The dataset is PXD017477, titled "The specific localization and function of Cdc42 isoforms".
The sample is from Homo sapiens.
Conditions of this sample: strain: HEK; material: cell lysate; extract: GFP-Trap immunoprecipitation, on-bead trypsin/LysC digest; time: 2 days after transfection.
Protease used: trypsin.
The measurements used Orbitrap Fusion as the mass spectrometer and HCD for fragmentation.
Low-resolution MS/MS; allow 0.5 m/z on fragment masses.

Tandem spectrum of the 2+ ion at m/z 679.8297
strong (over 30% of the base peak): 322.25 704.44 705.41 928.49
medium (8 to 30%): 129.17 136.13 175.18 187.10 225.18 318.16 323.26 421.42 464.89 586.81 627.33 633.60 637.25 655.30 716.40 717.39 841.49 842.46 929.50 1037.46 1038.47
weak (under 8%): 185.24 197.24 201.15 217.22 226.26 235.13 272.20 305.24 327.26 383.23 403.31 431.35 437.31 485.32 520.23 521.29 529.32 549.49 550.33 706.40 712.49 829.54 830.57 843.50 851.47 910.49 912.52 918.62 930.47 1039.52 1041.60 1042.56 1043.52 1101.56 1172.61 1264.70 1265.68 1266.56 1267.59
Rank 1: ADMISHPLGDFR [confident, 99%]
Modified residues: none; Theoretical neutral mass: 1357.6449 Da; Precursor mass error: -0.0 ppm; Backbone bonds with an ion: 8 of 11; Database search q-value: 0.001; Protein match: Cdc42 effector protein 1 (CDC42EP1, Q00587); Precursor neutral mass: 1357.645 Da; Specificity: one end was not made by the enzyme
Marked peaks: y1 175.18 | y2 322.25 | y3 437.31 | y6 704.44 | y7 841.49 | y7++ 421.42 | y8 928.49 | y8++ 464.89 | y9 1041.60 | y10 1172.61 | y10++ 586.81 | b2 187.10 | b3 318.16 | b4 431.35 | b6 655.30 | b10 1037.46 | y2-NH3 305.24 | y8-H2O 910.49 | b6-H2O 637.25 | a4 403.31 | a6 627.33 | y6 13C 705.41 | y7 13C 842.46 | y8 13C 929.50 | b10 13C 1038.47 | y9 13C 1042.56